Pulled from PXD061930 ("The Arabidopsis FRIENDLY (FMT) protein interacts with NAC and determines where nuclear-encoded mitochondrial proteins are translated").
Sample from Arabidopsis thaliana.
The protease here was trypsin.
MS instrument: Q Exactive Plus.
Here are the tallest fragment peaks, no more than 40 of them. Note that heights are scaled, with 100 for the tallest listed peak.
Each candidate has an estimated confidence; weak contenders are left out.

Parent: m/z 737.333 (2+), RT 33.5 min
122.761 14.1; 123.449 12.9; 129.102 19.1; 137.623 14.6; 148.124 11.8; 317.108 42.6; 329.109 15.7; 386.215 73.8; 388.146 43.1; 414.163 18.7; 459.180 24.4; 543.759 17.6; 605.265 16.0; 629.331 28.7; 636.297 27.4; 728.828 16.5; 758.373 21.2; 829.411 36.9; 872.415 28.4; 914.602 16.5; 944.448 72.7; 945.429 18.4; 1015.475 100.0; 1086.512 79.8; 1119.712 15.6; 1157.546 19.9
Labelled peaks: y4 at 386.215; y6 +KD at 629.331; y7 +E at 758.373; y8 +A at 829.411; y9 +D at 944.448; y10 +A at 1015.475; y11 +A at 1086.512; y11++ at 543.759; y12 +A at 1157.546; y13++ +N at 636.297; b3 +SDN at 317.108; b4 +A at 388.146; b5 +A at 459.180
Call: SDNAAADAEKDGGPR, 99%
Bonds covered: 9 of 14
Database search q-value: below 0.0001
Observed mass: 1472.651 Da